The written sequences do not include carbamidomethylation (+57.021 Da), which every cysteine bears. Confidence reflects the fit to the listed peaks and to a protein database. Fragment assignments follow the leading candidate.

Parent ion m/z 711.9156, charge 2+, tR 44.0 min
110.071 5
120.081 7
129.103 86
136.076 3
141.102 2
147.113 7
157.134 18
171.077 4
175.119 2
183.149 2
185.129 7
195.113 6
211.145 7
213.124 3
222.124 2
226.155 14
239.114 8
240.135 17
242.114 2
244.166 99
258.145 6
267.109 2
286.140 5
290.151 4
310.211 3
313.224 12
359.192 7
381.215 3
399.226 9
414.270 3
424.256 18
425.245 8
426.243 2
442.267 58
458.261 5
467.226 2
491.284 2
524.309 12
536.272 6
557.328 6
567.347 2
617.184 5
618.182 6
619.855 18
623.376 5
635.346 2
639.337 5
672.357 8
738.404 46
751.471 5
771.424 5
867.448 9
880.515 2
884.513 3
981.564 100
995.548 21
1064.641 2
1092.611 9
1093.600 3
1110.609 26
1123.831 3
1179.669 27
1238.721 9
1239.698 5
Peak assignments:
m/z 129.10: y1-H2O
m/z 147.11: y1
m/z 157.13: a2
m/z 183.15: int PL-CO
m/z 185.13: b2
m/z 211.15: int PL
m/z 226.16: y2-H2O
m/z 240.14: int KE-H2O
m/z 244.17: y2
m/z 258.15: int KE
m/z 310.21: int PLV
m/z 313.22: b3
m/z 359.19: y3
m/z 414.27: a4
m/z 424.26: b4-H2O
m/z 425.25: b4-NH3
m/z 442.27: b4
m/z 458.26: y4
m/z 491.28: y9 2+
m/z 524.31: b10-NH3 2+
m/z 557.33: y5
m/z 619.86: y11 2+
m/z 623.38: int PLVDVV
m/z 672.36: y6
m/z 751.47: b7
m/z 771.42: y7
m/z 884.51: y8
m/z 981.56: y9
m/z 1064.64: b10
m/z 1110.61: y10
m/z 1179.67: b11
Candidate: AIKEPLVDVVDPK
Reliability: 99%
Modifications: none; Precursor mass error: +2.6 ppm; Share of listed intensity explained: 75%; Source protein: Protein arginine N-methyltransferase 1 (PRMT1, Q99873)

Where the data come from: Sampled organism(s): Homo sapiens. Precursor fragmentation: HCD.